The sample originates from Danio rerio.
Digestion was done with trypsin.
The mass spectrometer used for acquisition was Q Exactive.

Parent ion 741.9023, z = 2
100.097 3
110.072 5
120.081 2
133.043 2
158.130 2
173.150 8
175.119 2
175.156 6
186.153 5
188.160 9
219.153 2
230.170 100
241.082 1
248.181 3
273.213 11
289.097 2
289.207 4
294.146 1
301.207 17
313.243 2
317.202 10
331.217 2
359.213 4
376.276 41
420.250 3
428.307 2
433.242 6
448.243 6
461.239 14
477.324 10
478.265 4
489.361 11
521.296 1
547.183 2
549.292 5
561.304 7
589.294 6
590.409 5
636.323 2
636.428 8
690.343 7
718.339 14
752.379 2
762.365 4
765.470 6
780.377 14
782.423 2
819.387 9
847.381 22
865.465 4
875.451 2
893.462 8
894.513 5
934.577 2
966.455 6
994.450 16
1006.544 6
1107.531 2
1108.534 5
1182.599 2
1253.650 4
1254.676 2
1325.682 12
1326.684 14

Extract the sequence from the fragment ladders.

The precursor at m/z 741.9023 with charge 2+ has a neutral mass of 1481.790 Da.

The y series is read from the C-terminus and starts from water plus a proton (19.018):
y1 376.276: +357.258 = K(+229.16)
y2 489.361: +113.085 = L/I
y3 636.428: +147.067 = F
y4 765.470: +129.042 = E
y5 894.513: +129.043 = E
y7 1182.599: +288.086 = a gap, perhaps C(+57.02) + Q
The gap from the last y ion to the whole peptide (MH+) is 300.20, which corresponds to A with the terminal +229.16

From the N-terminus, the b series, with one proton (1.007) as its origin:
b1 301.207: +300.200 = A with the terminal +229.16
b2 461.239: +160.032 = C(+57.02)
b3 589.294: +128.055 = Q
b4 718.339: +129.045 = E
b5 847.381: +129.042 = E
b6 994.450: +147.069 = F
b7 1107.531: +113.081 = L/I
Mass difference, last b ion to MH+ minus H2O: 357.26 = K(+229.16)

Match: [TMT6plex]-AC[Carbamidomethyl]QEEFIK[TMT6plex], calculated mass 1481.795 Da. Caveat: nothing in these steps tells L from I.

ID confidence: 0.99
Marked peaks: 120.081 (immonium F); 133.043 (immonium C(cam)); 230.170 (tag ion); 273.213 (a1+); 301.207 (b1+); 376.276 (y1+); 433.242 (a2+); 461.239 (b2+); 489.361 (y2+); 547.183 (int(C[Carbamidomethyl]QEE)); 561.304 (a3+); 589.294 (b3+); 636.428 (y3+); 690.343 (a4+); 718.339 (b4+); 765.470 (y4+); 819.387 (a5+); 847.381 (b5+); 894.513 (y5+); 966.455 (a6+); 994.450 (b6+); 1107.531 (b7+); 1182.599 (y7+)
Apparently also in the isolation window: [TMT6plex]-SMTSGSIITK[TMT6plex] [z=2] - 448.243 (b2+); 477.324 (y2+); 549.292 (b3+); 590.409 (y3+); 636.323 (b4+); 780.377 (b6+); 893.462 (b7+); 934.577 (y7+); 1006.544 (b8+)